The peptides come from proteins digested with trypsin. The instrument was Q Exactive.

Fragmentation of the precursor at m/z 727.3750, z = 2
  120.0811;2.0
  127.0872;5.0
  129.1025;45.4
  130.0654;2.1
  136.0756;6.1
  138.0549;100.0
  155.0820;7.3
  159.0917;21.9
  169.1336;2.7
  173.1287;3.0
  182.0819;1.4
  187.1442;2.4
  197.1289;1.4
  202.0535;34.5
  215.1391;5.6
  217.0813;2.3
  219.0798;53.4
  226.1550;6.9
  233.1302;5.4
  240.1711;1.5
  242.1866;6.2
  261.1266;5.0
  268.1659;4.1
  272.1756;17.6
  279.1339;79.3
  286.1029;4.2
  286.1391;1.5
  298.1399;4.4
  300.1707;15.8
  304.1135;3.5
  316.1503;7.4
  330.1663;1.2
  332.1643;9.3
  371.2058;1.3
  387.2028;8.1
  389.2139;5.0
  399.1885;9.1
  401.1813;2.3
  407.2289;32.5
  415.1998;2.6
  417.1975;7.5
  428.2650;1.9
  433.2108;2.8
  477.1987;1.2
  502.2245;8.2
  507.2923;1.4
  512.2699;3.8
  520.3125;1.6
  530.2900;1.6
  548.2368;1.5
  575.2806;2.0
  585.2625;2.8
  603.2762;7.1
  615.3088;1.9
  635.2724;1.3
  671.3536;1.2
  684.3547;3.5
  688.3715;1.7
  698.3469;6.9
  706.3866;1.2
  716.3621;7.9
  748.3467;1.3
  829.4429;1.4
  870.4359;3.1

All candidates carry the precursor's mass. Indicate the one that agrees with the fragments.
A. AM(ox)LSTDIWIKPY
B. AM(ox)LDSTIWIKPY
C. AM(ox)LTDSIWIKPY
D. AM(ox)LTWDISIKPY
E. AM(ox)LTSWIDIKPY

Option C: AM(ox)LTDSIWIKPY.

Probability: 0.99
Peak labels: 136.0756 (immonium Y) | 155.0820 (b2-CH4SO) | 159.0917 (immonium W) | 182.0819 (y1) | 219.0798 (b2) | 268.1659 (b3-CH4SO) | 279.1339 (y2) | 286.1029 (int TDS-H2O) | 298.1399 (int DSI-H2O) | 304.1135 (int TDS) | 316.1503 (int DSI) | 330.1663 (int LTD) | 332.1643 (b3) | 387.2028 (int SIW) | 407.2289 (y3) | 415.1998 (b4-H2O) | 417.1975 (int LTDS) | 428.2650 (int WIK) | 433.2108 (b4) | 477.1987 (int M(ox)LTD) | 520.3125 (y4) | 548.2368 (b5) | 635.2724 (b6) | 684.3547 (b7-CH4SO) | 706.3866 (y5) | 748.3467 (b7) | 870.4359 (b8-CH4SO)